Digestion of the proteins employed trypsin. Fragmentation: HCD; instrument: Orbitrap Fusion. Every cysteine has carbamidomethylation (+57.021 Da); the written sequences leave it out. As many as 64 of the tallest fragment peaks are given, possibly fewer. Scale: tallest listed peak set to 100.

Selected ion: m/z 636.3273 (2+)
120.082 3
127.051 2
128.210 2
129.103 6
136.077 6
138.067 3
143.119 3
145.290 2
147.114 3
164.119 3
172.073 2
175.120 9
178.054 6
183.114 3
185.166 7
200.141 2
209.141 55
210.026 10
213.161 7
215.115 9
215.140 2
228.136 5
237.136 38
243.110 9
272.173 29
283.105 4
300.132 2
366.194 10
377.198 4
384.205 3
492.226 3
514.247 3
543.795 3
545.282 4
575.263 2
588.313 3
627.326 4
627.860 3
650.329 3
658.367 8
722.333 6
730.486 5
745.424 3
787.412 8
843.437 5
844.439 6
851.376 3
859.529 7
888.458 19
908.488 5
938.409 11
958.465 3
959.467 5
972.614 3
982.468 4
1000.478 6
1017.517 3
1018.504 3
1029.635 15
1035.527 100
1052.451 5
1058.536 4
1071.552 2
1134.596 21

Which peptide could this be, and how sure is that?
HVFTEINQQR
Conf.: firm

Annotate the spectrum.
F immonium = 120.082, y1+ = 175.120, int. IN-CO = 200.141, a2+ = 209.141, int. NQ-CO = 215.115, int. IN = 228.136, b2+ = 237.136, int. NQ = 243.110, b3-H2O+ = 366.194, b3+ = 384.205, y4+ = 545.282, precursor-H2O++ = 627.326, y5+ = 658.367, y6+ = 787.412, y7+ = 888.458, y8-H2O+ = 1017.517, y8-NH3+ = 1018.504, y8+ = 1035.527, y9+ = 1134.596

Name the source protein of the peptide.
Uncharacterized protein (KsCSTR_41600, Q1PXL4, Kuenenia stuttgartiensis), residues 716 to 725 (other genes whose proteins hold it: 1).

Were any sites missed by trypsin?
There are none.

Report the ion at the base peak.
The peak at m/z 1035.527 is assigned to y8+, which represents the last 8 residues (FTEINQQR), charge 1+.